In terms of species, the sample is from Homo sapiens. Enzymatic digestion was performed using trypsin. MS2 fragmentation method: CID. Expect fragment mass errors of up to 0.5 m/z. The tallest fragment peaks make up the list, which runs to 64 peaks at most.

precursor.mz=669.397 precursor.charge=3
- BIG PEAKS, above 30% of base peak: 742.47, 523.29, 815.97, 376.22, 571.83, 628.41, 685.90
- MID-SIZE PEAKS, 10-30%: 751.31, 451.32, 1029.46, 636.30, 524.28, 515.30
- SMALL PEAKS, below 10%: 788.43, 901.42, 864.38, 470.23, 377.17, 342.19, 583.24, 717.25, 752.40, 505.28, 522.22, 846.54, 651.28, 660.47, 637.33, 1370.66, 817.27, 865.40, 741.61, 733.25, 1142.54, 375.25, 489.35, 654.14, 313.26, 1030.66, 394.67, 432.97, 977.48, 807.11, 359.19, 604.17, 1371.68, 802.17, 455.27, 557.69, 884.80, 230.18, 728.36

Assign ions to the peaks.
376.22 -> y1 +K[+229.1629], 523.29 -> y2 +F, 636.30 -> y3 +L, 751.31 -> y4 +D, 864.38 -> y5 +I, 604.17 -> b3 +[+229.1629]-QDM, 717.25 -> b4 +L, 788.43 -> b5 +A, 901.42 -> b6 +L, 451.32 -> b6^2, 1029.46 -> b7 +Q, 515.30 -> b7^2, 1142.54 -> b8 +I, 571.83 -> b8^2, 628.41 -> b9^2 +I, 1370.66 -> b10 +D, 685.90 -> b10^2, 742.47 -> b11^2 +L, 815.97 -> b12^2 +F, 505.28 -> y2-H2O, 846.54 -> y5-H2O, 377.17 -> y1 isotope, 524.28 -> y2 isotope, 637.33 -> y3 isotope, 752.40 -> y4 isotope, 865.40 -> y5 isotope, 1030.66 -> b7 isotope, 1371.68 -> b10 isotope

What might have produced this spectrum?
[+229.1629]-QDMLALQIIDLFK[+229.1629]
Probability correct: 0.99

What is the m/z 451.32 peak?
Ion: b6^2. m/z: 451.32. Corresponds to the first 6 residues (QDMLAL), charge 2+.

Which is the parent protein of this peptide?
Putative phosphatidylinositol 4-kinase alpha-like protein P2 (PI4KAP2, A4QPH2), residues 344 to 356 (not unique: other genes encoding it, 1).

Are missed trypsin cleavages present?
Missed sites: 0.

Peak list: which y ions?
y1, y2, y3, y4 and y5.